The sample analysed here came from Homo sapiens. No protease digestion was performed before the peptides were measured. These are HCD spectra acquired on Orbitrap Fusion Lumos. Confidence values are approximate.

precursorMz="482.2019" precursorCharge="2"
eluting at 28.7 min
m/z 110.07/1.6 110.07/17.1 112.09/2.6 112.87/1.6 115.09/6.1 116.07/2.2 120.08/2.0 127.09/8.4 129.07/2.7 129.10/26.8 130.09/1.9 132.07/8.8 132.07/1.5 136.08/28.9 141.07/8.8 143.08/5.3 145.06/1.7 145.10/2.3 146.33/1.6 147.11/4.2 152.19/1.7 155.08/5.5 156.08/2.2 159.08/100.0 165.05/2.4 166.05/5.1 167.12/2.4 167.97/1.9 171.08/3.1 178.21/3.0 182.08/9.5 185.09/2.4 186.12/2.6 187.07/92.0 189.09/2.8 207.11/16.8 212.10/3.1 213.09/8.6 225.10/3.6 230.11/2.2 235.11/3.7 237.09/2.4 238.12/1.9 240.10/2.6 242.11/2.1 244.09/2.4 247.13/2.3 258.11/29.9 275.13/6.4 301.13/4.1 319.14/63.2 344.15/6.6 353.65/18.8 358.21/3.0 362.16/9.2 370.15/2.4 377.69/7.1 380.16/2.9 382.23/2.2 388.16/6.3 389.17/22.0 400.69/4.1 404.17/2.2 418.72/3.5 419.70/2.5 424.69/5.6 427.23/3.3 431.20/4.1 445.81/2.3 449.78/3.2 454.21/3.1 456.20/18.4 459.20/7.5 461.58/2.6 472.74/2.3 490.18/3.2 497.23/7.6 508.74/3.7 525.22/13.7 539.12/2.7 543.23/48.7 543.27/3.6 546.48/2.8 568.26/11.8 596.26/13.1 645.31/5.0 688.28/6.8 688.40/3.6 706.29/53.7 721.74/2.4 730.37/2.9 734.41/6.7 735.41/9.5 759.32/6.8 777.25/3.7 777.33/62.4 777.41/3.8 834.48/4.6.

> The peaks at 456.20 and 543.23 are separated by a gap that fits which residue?
Observed difference: 87.03. Matching residue: serine (S). Residue mass: 87.03.

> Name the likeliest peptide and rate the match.
DAAYSHHY
How sure: high, 99%

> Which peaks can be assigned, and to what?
[(159.08, "a2"), (187.07, "b2"), (319.14, "y2"), (777.33, "y6"), (706.29, "y5"), (543.23, "y4"), (258.11, "b3"), (136.08, "imm(Y)"), (389.17, "y6++"), (353.65, "y5++"), (456.20, "y3"), (110.07, "imm(H)"), (207.11, "int AY-CO"), (525.22, "y4-H2O"), (182.08, "y1"), (362.16, "int SHH"), (459.20, "int AYSH"), (759.32, "y6-H2O"), (688.28, "y5-H2O"), (344.15, "int SHH-H2O"), (275.13, "int HH"), (388.16, "int YSH"), (115.09, "int AA-CO"), (424.69, "y7++"), (143.08, "int AA"), (301.13, "y2-H2O"), (235.11, "int AY"), (225.10, "int SH"), (380.16, "y6-H2O++"), (240.10, "b3-H2O"), (370.15, "int YSH-H2O"), (247.13, "int HH-CO"), (230.11, "a3")]

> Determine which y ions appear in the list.
y1, y2, y3, y4, y5, y6 and y7.

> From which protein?
Protein mono-ADP-ribosyltransferase PARP12 (PARP12, Q9H0J9), residues 600 to 607.

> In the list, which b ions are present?
b2 and b3.